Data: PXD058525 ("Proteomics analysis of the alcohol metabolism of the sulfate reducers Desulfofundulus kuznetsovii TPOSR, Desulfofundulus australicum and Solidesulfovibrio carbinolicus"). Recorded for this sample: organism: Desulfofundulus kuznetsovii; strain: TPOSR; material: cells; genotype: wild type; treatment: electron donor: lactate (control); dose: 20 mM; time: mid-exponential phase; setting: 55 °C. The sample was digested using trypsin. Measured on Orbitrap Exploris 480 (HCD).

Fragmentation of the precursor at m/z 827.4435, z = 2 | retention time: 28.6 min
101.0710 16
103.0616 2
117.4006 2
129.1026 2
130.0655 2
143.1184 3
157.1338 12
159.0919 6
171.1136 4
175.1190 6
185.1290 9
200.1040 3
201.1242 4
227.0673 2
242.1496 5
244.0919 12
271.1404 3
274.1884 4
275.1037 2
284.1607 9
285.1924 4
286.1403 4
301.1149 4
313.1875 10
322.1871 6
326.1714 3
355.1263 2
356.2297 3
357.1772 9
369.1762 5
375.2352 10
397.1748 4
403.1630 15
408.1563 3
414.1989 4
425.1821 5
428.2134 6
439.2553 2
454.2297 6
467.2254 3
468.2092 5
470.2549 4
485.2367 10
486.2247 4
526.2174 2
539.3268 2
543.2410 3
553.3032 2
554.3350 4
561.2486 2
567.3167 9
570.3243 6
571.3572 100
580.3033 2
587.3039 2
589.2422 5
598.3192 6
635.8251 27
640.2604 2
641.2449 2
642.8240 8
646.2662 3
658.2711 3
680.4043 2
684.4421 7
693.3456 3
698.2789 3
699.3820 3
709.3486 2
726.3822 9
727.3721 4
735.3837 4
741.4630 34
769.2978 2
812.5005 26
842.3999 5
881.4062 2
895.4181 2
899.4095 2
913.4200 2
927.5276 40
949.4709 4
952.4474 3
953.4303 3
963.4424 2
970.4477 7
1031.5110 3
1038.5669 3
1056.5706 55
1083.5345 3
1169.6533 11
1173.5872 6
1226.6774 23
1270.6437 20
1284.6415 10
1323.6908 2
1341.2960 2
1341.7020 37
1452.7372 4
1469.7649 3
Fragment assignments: y1 at 175.12, y2 at 274.19, y3 at 375.24, y5 at 571.36, y6 at 684.44, y7 at 741.46, y8 at 812.50, y9 at 927.53, y10 at 1056.57, y11 at 1169.65, y12 at 1226.68, y13 at 1341.70, y14 at 1469.76, y14++ at 735.38, b2 at 185.13, b3 at 313.19, b4 at 428.21, b5 at 485.24, b6 at 598.32, b9 at 913.42, b10 at 970.45, b11 at 1083.53, y5-NH3 at 554.34, y10-H2O at 1038.57, y13-H2O at 1323.69, y14-NH3 at 1452.74, y14-H2O++ at 726.38, b5-H2O at 467.23, b5-NH3 at 468.21, b7-H2O at 709.35, b9-H2O at 895.42, b10-H2O at 952.45, b10-NH3 at 953.43, a2 at 157.13, a3 at 285.19, a6 at 570.32, int(GL-CO) at 143.12, int(GL) at 171.11, int(VT) at 201.12, int(LQ) at 242.15, int(QD) at 244.09, int(DGL) at 286.14, int(QDG) at 301.11, int(LQD) at 357.18, int(LQDG) at 414.20, Q immonium at 101.07
First choice: ALQDGLEDAGIPVTVR (confidence 99%)
Modifications: none
Elemental formula: C71H120N20O25
Mass error: -0.5 ppm
Matched intensity: 69%
Backbone bonds with an ion: 13 of 15
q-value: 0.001
Protein match: Flavorubredoxin (SAMN02745219_01640, A0A1M6G5M6)
Precursor neutral mass: 1652.872 Da
Peptide ends: one end was not made by the enzyme